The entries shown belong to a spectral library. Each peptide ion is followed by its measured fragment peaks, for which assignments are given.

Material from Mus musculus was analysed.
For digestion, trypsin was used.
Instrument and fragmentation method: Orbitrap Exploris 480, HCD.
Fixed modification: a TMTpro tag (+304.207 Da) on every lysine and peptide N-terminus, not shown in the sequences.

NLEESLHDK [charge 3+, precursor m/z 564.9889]
120.081=13%
135.760=9%
136.076=12%
173.246=11%
189.975=9%
204.124=11%
204.501=9%
205.604=10%
226.075=11%
230.171=23%
233.182=19%
239.140=16%
247.118=17%
247.125=26%
249.201=10%
253.095=27% <int(HD)>
263.108=10%
279.707=11%
290.185=10%
294.957=27%
304.135=11%
305.155=17%
305.216=16% <tag ion>
321.213=12%
339.056=12%
352.209=95% <y3++>
368.018=10%
375.943=10%
378.225=19%
388.290=12%
398.209=29%
399.151=11%
402.225=14%
405.865=12%
408.752=17% <y4++>
413.743=17%
419.259=65% <b1+>
451.322=100% <y1+>
502.253=13%
504.347=18% <a2+>
520.720=10%
532.343=63% <b2+>
542.274=11%
548.341=14% <y2-H2O+>
631.329=16%
661.387=74% <b3+>
694.872=14%
703.408=86% <y3+>
755.442=28%
757.404=11%
766.413=13%
767.412=17%
769.417=18%
783.340=12%
790.429=78% <b4+>
803.391=12%
826.479=13%
849.466=21% <a5+>
859.453=54% <b5-H2O+>
877.464=75% <b5+>
893.240=11%
962.555=14% <a6+>
972.535=26% <b6-H2O+>
990.548=35% <b6+>
1077.216=13%
1284.842=10%
1378.712=11%
1450.617=10%
1648.418=12%
Confidence: 99%

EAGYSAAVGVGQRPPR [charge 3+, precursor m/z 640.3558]
136.076=16% <Imm-Y>
143.119=2%
144.079=2%
157.109=2% <y1-H2O+>
159.077=2%
175.120=11% <y1+>
190.108=3%
212.141=2%
230.115=2% <int(SAA)>
233.093=2%
233.181=2%
273.122=3%
274.120=2%
309.193=3%
351.216=2% <y3-H2O+>
352.200=7% <y3-NH3+>
363.196=2%
369.226=24% <y3+>
397.706=8%
406.711=3%
407.213=3%
433.225=7%
433.754=2% <y8++>
434.258=6% <b1+>
477.749=2%
483.789=2%
498.281=3%
505.297=4% <b2+>
518.806=2% <y10++>
525.328=2% <y4+>
554.326=3% <y11++>
562.318=15% <b3+>
597.841=2% <y12++>
598.343=4%
634.686=3% <precursor-NH3+++>
636.360=2% <y5-NH3+>
650.377=2%
668.386=3%
676.355=2%
679.874=2%
693.382=13% <y6-NH3+>
697.389=2% <a4+>
707.885=3% <y14++>
708.387=4% <y14++ isotope>
710.406=5% <y6+>
725.384=8% <b4+>
743.403=8% <y15++>
743.904=18%
775.921=3% <b13++>
776.422=7%
792.449=4% <y7-NH3+>
794.405=8% <b5-H2O+>
806.466=4%
808.425=2%
809.473=2% <y7+>
812.415=9% <b5+>
824.478=3%
835.431=2%
843.941=2%
844.443=7%
849.473=23% <y8-NH3+>
862.445=2%
865.448=4% <b6-H2O+>
866.499=9% <y8+>
870.952=8%
871.451=16%
878.961=6%
879.462=33%
879.962=83%
880.462=100%
883.453=10% <b6+>
893.960=4%
894.461=6%
948.541=9% <y9-NH3+>
954.490=15% <b7+>
965.568=4% <y9+>
1019.579=6% <y10-NH3+>
1036.604=3% <y10+>
1037.610=4% <y10+ isotope>
1053.558=2% <b8+>
1090.615=3% <y11-NH3+>
1091.618=4% <y11-NH3+ isotope>
1107.644=2% <y11+>
1108.645=3% <y11+ isotope>
1111.583=3%
1135.643=2%
1177.650=6% <y12-NH3+>
1178.653=7% <y12-NH3+ isotope>
1194.674=3% <y12+>
1195.681=3% <y12+ isotope>
1389.695=2%
1390.703=4%
1397.736=3% <y14-NH3+>
1398.738=5% <y14-NH3+ isotope>
1468.773=3% <y15-NH3+>
1469.777=5% <y15-NH3+ isotope>
1485.798=2% <y15+>
1486.800=2% <y15+ isotope>
1602.811=2%
1603.814=2%
Confidence: 99%

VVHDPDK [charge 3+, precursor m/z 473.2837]
120.081=9%
122.950=4%
136.076=4%
138.067=5%
147.433=4%
155.013=4%
156.078=8%
158.093=13%
166.062=4%
175.120=35%
181.109=9%
185.093=10%
193.098=5%
202.987=4%
216.979=10%
226.559=5%
230.172=7%
233.182=4%
237.136=6%
239.115=10%
241.476=4%
253.095=21%
256.150=5%
257.125=4%
271.398=4%
273.652=6%
305.216=29% <tag ion>
320.710=13% <b3++>
322.241=4%
332.205=9% <y3++>
337.183=6%
339.125=4%
351.671=4%
352.163=10% <int(VHD)>
373.204=5%
376.253=8%
376.290=15% <a1+>
378.224=7% <b4++>
378.726=13%
382.706=6%
385.215=4%
388.290=8%
404.285=82% <b1+>
408.372=4%
433.312=4% <y1-H2O+>
435.229=11%
441.243=7%
441.746=15%
444.233=9%
451.322=47% <y1+>
461.306=13%
464.236=21%
465.264=4%
475.358=9% <a2+>
487.302=5%
503.353=100% <b2+>
517.278=5%
549.342=5%
552.217=5%
560.375=19%
565.276=6%
566.349=28% <y2+>
574.991=4%
589.365=10%
629.356=6%
629.855=10%
637.263=4%
640.270=4%
640.417=8% <b3+>
660.404=7%
663.402=47% <y3+>
691.417=14%
702.336=7%
718.437=7%
755.440=9% <b4+>
778.434=6% <y4+>
785.465=10%
786.463=44%
789.473=10%
790.473=13%
792.481=26%
795.283=5%
993.677=4%
Confidence: 98%